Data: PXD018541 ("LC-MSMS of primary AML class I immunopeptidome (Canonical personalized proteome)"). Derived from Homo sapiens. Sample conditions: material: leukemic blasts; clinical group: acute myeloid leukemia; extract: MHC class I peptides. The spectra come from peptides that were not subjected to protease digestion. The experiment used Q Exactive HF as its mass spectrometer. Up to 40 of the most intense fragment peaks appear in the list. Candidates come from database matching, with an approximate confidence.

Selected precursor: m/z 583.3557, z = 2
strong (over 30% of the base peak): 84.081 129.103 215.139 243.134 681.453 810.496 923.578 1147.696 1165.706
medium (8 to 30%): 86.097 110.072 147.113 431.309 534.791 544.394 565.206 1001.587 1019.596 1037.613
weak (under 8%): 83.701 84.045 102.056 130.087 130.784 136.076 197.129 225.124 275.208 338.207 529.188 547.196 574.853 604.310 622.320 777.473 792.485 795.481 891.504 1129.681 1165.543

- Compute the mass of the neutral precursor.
  From (m/z − 1.00728) × 2 we get 1164.697 Da.

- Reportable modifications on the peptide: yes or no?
  None to report.

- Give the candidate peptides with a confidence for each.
  ELLEHIRKK
Reliability: 0.99

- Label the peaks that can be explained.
  84.045: imm(E-H2O); 84.081: imm(K-NH3); 86.097: imm(L/I); 102.056: a1; 110.072: imm(H); 129.103: y1-H2O; 130.087: y1-NH3; 147.113: y1; 215.139: a2; 225.124: b2-H2O; 243.134: b2; 275.208: y2; 338.207: b3-H2O; 431.309: y3; 544.394: y4; 604.310: b5-H2O; 622.320: b5; 681.453: y5; 792.485: y6-H2O; 810.496: y6; 891.504: b7; 923.578: y7; 1001.587: b8-H2O; 1019.596: b8; 1165.706: parent

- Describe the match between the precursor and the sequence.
  The deviation from the calculated m/z of 583.3562 is -0.9 ppm.

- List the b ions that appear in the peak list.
  b2, b5, b7 and b8.